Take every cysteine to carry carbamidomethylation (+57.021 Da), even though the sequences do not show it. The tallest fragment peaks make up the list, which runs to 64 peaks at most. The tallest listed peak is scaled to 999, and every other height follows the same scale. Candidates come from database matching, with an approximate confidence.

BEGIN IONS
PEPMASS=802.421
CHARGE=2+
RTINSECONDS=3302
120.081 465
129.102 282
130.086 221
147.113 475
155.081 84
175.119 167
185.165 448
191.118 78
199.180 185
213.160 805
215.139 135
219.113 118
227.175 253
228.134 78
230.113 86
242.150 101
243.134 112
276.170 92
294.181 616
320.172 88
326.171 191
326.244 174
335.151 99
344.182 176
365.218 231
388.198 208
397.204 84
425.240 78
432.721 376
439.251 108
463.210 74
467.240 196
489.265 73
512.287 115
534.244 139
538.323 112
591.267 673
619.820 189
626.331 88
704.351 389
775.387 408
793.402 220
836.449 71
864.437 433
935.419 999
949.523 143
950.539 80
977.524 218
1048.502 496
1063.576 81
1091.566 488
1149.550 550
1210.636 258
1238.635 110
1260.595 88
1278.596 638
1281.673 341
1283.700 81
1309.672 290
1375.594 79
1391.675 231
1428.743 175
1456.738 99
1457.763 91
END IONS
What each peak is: {"175.119": "y1", "335.151": "y2", "463.210": "y3", "534.244": "y4", "591.267": "y5", "704.351": "y6", "775.387": "y7", "388.198": "y7++", "935.419": "y8", "1048.502": "y9", "1149.550": "y10", "1278.596": "y11", "1391.675": "y12", "213.160": "b2", "326.244": "b3", "538.323": "b5-H2O", "185.165": "a2", "199.180": "int LI-CO", "215.139": "int TL", "227.175": "int LI", "242.150": "int ALG", "243.134": "int IE", "326.171": "int IET-H2O", "344.182": "int IET"}
Plausible peptides:
* VLIETLCALGAQCR	99%
Mods: only the fixed ones
Molecular formula: C67H118N20O21S2
Intensity explained: 51%
Protein's organism: Homo sapiens
Order taken from the database: V1-L2

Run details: The sample material stems from Homo sapiens. For these spectra the fragmentation method was HCD.